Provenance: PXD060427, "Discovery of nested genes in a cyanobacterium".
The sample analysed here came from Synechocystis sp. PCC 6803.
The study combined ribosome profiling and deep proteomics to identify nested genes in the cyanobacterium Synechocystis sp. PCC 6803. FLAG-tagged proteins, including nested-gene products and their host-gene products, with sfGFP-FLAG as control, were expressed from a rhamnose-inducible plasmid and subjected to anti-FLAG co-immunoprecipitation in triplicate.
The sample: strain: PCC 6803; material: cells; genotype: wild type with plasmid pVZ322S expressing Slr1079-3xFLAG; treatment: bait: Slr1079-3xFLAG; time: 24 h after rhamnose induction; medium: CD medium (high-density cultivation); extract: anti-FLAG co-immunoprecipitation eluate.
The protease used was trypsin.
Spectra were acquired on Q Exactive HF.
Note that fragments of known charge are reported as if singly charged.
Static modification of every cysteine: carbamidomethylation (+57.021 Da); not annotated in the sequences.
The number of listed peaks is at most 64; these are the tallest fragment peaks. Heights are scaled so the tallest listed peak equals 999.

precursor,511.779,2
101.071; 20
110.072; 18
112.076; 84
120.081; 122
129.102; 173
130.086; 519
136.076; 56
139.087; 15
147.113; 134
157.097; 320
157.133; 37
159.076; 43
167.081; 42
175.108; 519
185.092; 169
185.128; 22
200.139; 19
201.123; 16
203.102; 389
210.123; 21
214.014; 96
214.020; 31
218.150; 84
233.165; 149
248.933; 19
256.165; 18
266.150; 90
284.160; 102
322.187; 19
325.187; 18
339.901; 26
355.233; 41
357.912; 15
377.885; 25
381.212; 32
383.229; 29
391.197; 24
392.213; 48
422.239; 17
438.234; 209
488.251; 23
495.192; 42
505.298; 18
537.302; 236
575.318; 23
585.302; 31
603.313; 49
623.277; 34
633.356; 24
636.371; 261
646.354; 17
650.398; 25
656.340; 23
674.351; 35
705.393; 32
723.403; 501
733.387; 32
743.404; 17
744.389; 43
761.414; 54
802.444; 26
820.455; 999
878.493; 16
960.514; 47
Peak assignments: 129.102 = y1-H2O, 130.086 = y1-NH3, 136.076 = Y immonium, 147.113 = y1, 157.097 = VG internal, 175.108 = a2, 185.092 = b2-H2O, 200.139 = y2-H2O, 201.123 = y2-NH3, 203.102 = b2, 218.150 = y2, 256.165 = VVG internal, 266.150 = PSV-H2O internal, 284.160 = PSV internal, 381.212 = y3, 383.229 = PSVV internal, 391.197 = VGYA internal, 438.234 = y4, 537.302 = y5, 603.313 = PSVVGY internal, 636.371 = y6, 705.393 = y7-H2O, 723.403 = y7, 802.444 = y8-H2O, 820.455 = y8
Rank 1: TTPSVVGYAK [high]
PTMs: none | Formula: C46H75N11O15 | Calculated monoisotopic mass: 1021.5444 Da | Intensity explained: 78% | Bond coverage: 8 of 9 | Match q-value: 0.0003 | Protein match: Chaperone protein DnaK2 (dnaK2, P22358) | Location: 35-44 | Protein's organism: Synechocystis sp. | Observed mass: 1021.543 Da